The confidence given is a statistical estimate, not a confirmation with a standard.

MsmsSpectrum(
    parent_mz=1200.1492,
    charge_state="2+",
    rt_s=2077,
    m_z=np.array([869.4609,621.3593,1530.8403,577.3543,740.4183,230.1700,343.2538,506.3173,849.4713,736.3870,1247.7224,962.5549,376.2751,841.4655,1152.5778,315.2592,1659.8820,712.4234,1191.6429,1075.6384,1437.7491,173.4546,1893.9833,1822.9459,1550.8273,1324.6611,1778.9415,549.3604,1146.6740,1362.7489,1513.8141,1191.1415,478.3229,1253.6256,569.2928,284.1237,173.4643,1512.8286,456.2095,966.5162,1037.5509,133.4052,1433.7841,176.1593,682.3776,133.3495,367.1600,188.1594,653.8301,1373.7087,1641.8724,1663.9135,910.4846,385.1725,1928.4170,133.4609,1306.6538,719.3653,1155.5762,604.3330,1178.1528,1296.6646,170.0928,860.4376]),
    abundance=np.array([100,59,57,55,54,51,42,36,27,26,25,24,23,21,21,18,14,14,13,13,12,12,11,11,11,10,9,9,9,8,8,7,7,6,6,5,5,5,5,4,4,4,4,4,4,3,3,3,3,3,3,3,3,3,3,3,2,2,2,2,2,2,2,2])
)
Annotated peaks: 376.2751 (y1 +K(+229.16)); 621.3593 (y3 +NM); 736.3870 (y4 +D); 849.4713 (y5 +L); 962.5549 (y6 +L); 1075.6384 (y7 +L); 1146.6740 (y8 +A); 1247.7224 (y9 +T); 1362.7489 (y10 +D); 1433.7841 (y11 +A); 1530.8403 (y12 +P); 1659.8820 (y13 +E); 1822.9459 (y14 +Y); 1893.9833 (y15 +A); 343.2538 (b1 +(+229.16)-L); 506.3173 (b2 +Y); 577.3543 (b3 +A); 740.4183 (b4 +Y); 869.4609 (b5 +E); 966.5162 (b6 +P); 1037.5509 (b7 +A); 1152.5778 (b8 +D); 1253.6256 (b9 +T); 1324.6611 (b10 +A); 1437.7491 (b11 +L); 1550.8273 (b12 +L); 1663.9135 (b13 +L); 1778.9415 (b14 +D); 604.3330 (y3-NH3); 719.3653 (y4-NH3); 1512.8286 (y12-H2O); 1513.8141 (y12-NH3); 1641.8724 (y13-H2O); 1306.6538 (b10-H2O); 315.2592 (a1); 478.3229 (a2); 549.3604 (a3); 712.4234 (a4); 841.4655 (a5); 1296.6646 (a10); 1191.1415 (precursor-H2O(2+)); 1191.6429 (precursor-NH3(2+)); 284.1237 (internal PAD); 385.1725 (internal PADT); 456.2095 (internal PADTA); 569.2928 (internal PADTAL); 230.1700 (cleaved tag)
Candidates:
1. (+229.16)-LYAYEPADTALLLDNMK(+229.16), probability 0.99
Molecular formula: C104[13C]8H177N21[15N]2O32S
Error: -0.9 ppm
Matched intensity: 93%
Bonds covered: 15 of 16
Source protein: Anterior gradient protein 2 homolog (AGR2, O95994)

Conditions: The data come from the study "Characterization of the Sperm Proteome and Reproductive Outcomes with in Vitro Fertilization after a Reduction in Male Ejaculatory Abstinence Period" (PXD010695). The sample comes from Homo sapiens. Sample conditions: material: sperm from semen; clinical group: normal. Peptides were generated by digestion with trypsin. Measured on Orbitrap Fusion (HCD).